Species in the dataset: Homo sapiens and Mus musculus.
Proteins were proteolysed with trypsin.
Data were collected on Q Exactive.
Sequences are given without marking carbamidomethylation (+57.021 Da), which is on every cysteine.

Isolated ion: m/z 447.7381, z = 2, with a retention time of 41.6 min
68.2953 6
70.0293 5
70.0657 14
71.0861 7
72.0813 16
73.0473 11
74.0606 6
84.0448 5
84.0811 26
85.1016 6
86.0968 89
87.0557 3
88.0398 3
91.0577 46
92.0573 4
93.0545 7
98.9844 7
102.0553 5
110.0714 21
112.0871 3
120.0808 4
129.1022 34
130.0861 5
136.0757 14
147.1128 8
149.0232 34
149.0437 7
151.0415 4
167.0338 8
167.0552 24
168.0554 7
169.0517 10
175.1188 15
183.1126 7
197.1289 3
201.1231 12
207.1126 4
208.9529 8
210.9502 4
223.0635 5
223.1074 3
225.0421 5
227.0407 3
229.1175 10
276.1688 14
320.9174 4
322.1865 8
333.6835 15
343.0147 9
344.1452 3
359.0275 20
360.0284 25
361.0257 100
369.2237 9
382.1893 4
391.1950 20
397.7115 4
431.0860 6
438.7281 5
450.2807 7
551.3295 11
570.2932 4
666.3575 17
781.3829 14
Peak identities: 175.1188 = y1 | 322.1865 = y2 | 450.2807 = y3 | 551.3295 = y4 | 276.1688 = y4²⁺ | 666.3575 = y5 | 333.6835 = y5²⁺ | 781.3829 = y6 | 391.1950 = y6²⁺ | 229.1175 = b2 | 344.1452 = b3 | 382.1893 = y6-H2O²⁺ | 201.1231 = a2 | 438.7281 = prec-H2O²⁺ | 74.0606 = Imm-T | 84.0811 = Imm-K-NH3 | 86.0968 = Imm-L/I | 88.0398 = Imm-D | 112.0871 = Imm-R-NH3 | 120.0808 = Imm-F
Putative peptide: LDDTKFR
Chance of being right: 0.98
Precursor mass error: +1.1 ppm
Matched intensity: 34%
Bonds covered: 6 of 6
Observed mass: 893.462 Da
Residues the ladder does not order: none